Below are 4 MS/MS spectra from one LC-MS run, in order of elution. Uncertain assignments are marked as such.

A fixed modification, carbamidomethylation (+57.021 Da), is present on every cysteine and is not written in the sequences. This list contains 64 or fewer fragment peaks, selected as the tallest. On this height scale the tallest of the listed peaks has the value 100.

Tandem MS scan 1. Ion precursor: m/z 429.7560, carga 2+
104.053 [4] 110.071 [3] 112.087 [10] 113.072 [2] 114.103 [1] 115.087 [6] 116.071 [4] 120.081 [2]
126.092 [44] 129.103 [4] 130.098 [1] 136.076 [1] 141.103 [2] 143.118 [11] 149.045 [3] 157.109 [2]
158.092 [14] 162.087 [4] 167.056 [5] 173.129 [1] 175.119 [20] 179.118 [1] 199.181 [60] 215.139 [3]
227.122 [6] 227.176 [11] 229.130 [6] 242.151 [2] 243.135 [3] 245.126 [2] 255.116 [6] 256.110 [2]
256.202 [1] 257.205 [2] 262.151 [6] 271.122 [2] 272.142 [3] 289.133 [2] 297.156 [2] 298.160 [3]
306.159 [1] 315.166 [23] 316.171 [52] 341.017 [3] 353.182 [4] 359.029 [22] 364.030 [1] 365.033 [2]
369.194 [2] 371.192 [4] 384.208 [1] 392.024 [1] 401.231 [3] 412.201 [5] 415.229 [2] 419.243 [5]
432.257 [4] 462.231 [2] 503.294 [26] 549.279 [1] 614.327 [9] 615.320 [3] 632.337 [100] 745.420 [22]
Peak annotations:
| m/z | ion |
|---|---|
| 175.119 | y1 +R |
| 262.151 | y2 +S |
| 432.257 | y3 +K(ac) |
| 503.294 | y4 +A |
| 632.337 | y5 +E |
| 745.420 | y6 +I |
| 227.176 | b2 +II |
| 157.109 | y1-H2O |
| 158.092 | y1-NH3 |
| 245.126 | y2-NH3 |
| 415.229 | y3-NH3 |
| 614.327 | y5-H2O |
| 199.181 | a2 |
| 215.139 | internal-IE-CO |
| 242.151 | internal-AK(ac) |
| 243.135 | internal-IE |
| 353.182 | internal-EAK(ac)-H2O |
| 371.192 | internal-EAK(ac) |
| 112.087 | imm(R-NH3) |
| 126.092 | imm(K(ac)-NH3) |
| 143.118 | imm(K(ac)) |
Matches:
1) IIEAK(ac)SR, 0.98
Modified residues: acetylation on K5
Precursor error: +0.4 ppm
Intensity explained: 63%
Bond coverage: 6 of 6
Protein match: Argininosuccinate synthase (argG, P24532)

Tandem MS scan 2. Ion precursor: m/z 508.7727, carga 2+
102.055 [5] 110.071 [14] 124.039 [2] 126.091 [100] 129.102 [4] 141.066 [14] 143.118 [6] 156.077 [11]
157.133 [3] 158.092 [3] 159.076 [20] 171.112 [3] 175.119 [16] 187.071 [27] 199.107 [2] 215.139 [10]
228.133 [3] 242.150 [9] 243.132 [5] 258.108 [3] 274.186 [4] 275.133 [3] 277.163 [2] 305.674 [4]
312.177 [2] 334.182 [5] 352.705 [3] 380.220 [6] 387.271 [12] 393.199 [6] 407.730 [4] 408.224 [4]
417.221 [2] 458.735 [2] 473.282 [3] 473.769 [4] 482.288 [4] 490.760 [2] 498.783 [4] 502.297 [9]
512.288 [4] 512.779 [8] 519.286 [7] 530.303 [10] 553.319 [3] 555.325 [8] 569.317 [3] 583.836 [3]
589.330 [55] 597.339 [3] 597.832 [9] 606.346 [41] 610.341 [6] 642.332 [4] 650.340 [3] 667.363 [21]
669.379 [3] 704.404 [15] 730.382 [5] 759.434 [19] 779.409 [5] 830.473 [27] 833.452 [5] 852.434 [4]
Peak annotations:
| m/z | ion |
|---|---|
| 175.119 | y1 +R |
| 274.186 | y2 +V |
| 387.271 | y3 +L |
| 502.297 | y4 +D |
| 589.330 | y5 +S |
| 759.434 | y6 +K(ac) |
| 380.220 | y6^2 |
| 830.473 | y7 +A |
| 187.071 | b2 +GE |
| 258.108 | b3 +A |
| 158.092 | y1-NH3 |
| 159.076 | a2 |
| 102.055 | imm(E) |
| 126.091 | imm(K(ac)-NH3) |
| 143.118 | imm(K(ac)) |
Matches:
1) GEAK(ac)SDLVR, 0.99
Modified residues: acetylation on K4
Precursor error: +1.0 ppm
Intensity explained: 51%
Bond coverage: 7 of 8
Protein match: Methylase (SCO6971, Q9KZB8)

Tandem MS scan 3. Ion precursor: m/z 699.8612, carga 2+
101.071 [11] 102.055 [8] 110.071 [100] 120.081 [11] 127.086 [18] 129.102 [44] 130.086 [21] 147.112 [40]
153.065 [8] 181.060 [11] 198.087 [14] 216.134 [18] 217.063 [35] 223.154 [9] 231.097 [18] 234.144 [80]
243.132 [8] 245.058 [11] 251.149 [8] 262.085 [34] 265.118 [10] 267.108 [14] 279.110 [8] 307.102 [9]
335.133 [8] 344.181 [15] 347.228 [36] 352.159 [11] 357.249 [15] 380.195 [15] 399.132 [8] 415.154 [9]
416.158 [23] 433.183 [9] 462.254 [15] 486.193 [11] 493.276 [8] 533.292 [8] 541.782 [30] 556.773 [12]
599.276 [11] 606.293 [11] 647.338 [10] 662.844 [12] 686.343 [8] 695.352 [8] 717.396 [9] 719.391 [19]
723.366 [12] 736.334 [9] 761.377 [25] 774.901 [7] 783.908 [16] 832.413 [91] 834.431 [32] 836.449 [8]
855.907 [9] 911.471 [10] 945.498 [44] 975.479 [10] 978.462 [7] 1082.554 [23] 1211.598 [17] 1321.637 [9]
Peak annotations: nothing assigned
Matches: unidentified

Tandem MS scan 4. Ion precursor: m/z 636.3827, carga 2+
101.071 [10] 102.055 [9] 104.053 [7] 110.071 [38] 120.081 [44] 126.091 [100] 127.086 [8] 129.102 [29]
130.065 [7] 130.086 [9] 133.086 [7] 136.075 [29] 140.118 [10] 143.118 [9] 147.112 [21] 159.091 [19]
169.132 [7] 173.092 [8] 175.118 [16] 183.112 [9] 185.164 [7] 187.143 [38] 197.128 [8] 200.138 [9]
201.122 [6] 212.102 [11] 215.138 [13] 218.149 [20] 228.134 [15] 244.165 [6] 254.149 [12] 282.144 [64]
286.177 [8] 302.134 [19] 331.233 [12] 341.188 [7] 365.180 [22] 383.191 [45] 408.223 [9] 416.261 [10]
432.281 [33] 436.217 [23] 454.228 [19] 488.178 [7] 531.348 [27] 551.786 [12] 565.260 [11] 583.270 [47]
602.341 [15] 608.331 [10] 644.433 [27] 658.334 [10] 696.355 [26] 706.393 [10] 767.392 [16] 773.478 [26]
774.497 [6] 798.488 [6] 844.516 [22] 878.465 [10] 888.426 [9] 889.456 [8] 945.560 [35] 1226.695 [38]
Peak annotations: nothing assigned
Matches: no confident match

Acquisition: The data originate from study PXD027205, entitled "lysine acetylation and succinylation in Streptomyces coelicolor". Organism of origin: Streptomyces coelicolor. Recorded for this sample: strain: M145; material: mycelium cells; medium: TSB with 50 mM glucose; time: log phase, 2 days. Peptides were generated by digestion with trypsin. Acquired on Q Exactive HF-X with HCD.